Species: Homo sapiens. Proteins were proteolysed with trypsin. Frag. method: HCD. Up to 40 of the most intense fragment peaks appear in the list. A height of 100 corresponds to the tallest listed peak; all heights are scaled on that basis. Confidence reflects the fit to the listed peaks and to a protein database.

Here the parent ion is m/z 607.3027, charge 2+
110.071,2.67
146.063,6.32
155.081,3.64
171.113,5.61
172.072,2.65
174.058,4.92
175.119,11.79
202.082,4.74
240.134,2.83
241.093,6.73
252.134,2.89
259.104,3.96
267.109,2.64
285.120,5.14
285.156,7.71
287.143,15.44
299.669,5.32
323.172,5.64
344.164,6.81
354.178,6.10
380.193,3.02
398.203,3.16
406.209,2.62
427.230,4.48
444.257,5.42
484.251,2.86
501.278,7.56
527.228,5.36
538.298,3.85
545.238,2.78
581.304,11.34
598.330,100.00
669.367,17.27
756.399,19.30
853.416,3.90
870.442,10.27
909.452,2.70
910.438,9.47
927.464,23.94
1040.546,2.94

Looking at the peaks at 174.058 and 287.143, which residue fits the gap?
It works out to 113.085, which fits leucine or isoleucine (L/I) (residue mass 113.084).

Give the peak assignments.
175.119 = y1, 444.257 = y4, 501.278 = y5, 598.330 = y6, 299.669 = y6^2, 669.367 = y7, 756.399 = y8, 870.442 = y9, 927.464 = y10, 1040.546 = y11, 174.058 = b1, 287.143 = b2, 344.164 = b3, 545.238 = b5, 427.230 = y4-NH3, 484.251 = y5-NH3, 581.304 = y6-NH3, 853.416 = y9-NH3, 909.452 = y10-H2O, 910.438 = y10-NH3, 527.228 = b5-H2O, 146.063 = a1, 155.081 = int. PG, 171.113 = int. LG, 172.072 = int. GN, 202.082 = int. NS, 241.093 = int. GNS-H2O, 252.134 = int. PGP, 259.104 = int. GNS, 285.156 = int. LGN, 323.172 = int. APGP

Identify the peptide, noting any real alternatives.
(ac)-MLGNSAPGPATR
Match probability: 99%

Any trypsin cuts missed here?
The peptide contains none.